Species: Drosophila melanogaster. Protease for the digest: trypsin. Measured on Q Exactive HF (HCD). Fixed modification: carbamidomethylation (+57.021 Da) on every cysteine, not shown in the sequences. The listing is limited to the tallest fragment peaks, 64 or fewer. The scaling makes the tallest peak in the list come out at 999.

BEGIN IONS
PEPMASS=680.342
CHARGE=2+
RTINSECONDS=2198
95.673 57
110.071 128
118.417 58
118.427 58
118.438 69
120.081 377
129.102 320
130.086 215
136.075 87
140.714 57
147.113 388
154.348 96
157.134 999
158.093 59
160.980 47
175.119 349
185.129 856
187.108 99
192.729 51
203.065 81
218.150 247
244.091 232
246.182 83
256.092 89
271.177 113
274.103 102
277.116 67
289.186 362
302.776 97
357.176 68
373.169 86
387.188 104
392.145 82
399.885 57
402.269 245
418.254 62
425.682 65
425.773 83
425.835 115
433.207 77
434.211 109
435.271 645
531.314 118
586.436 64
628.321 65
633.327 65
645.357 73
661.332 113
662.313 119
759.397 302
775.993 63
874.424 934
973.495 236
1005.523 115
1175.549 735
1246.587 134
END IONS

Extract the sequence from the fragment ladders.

Precursor neutral mass is 1358.669 Da (m/z 680.342, charge state 2+).

y ions in order from the C-terminus, measured from water plus a proton (19.018):
y1 147.113: +128.095 = K
y2 218.150: +71.037 = A
y3 289.186: +71.036 = A
y4 402.269: +113.083 = L/I
y5 531.314: +129.045 = E
y6 645.357: +114.043 = N
y7 759.397: +114.040 = N
y8 874.424: +115.027 = D
y9 973.495: +99.071 = V
y11 1175.549: +202.054 = a gap that may be D + S (this step gives no order)
y12 1246.587: +71.038 = A
Last y ion to MH+: 113.09 = L/I

With a proton (1.007) as the starting point, the b ladder from the N-terminus reads:
b2 185.129: +184.122 = a gap that may be A + L/I (this step gives no order)
b4 387.188: +202.059 = a gap that may be A + M, or D + S (this step gives no order)

Putting the steps together: LA(202.059 Da)VDNNELAAK. This is not a full sequence. Each L may be isoleucine.

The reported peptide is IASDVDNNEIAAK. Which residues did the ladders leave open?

- SD: calculated 202.059, observed 202.059
Whole peptide: calculated 1358.668 Da, measured 1358.669.

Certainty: 0.99
Ions assigned: 147.11: y1; 218.15: y2; 289.19: y3; 402.27: y4; 531.31: y5; 645.36: y6; 759.40: y7; 874.42: y8; 973.50: y9; 1175.55: y11; 1246.59: y12; 185.13: b2; 387.19: b4; 129.10: y1-H2O; 130.09: y1-NH3; 271.18: y3-H2O; 628.32: y6-NH3; 157.13: a2; 203.07: int SD; 244.09: int NE; 256.09: int ASD-H2O; 274.10: int ASD; 357.18: int NEI; 373.17: int ASDV